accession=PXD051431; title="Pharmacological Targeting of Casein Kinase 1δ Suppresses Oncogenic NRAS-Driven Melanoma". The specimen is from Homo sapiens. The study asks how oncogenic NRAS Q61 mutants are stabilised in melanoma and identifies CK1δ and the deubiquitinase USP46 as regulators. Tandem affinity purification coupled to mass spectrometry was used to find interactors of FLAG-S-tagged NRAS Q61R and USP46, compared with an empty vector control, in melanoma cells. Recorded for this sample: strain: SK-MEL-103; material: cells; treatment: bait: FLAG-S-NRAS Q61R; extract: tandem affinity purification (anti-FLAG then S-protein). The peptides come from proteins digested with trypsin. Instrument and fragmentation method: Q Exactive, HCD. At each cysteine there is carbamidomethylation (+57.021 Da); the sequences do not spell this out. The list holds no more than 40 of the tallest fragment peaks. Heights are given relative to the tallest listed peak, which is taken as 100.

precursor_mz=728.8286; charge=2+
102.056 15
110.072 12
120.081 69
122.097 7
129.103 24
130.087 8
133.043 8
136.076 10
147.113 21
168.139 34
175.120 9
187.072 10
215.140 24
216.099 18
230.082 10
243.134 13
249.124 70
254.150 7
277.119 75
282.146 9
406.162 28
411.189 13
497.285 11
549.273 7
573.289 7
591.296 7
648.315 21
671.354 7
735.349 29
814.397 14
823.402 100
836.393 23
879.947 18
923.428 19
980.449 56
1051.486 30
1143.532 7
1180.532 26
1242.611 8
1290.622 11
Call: FEEAGSTSGGCNLK (99%)
Modifications: only the fixed ones
Chemical formula: C59H93N17O24S
Matched intensity: 61%
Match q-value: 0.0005
Source protein: Unconventional myosin-VI (MYO6, Q9UM54)
Protein positions: 352-365
Species: Homo sapiens
Precursor neutral mass: 1455.643 Da
Peptide ends: one end was not made by the enzyme
Order not fixed by the main ion series: F1-E2, G10-L13
Fragment ions:
102.056  imm(E)
120.081  imm(F)
129.103  y1-H2O
130.087  y1-NH3
133.043  imm(C(cam))
147.113  y1
216.099  int. AGS
249.124  a2
277.119  b2
406.162  b3
591.296  y5
648.315  y6
735.349  y7
836.393  y8
923.428  y9
980.449  y10
1051.486  y11
1180.532  y12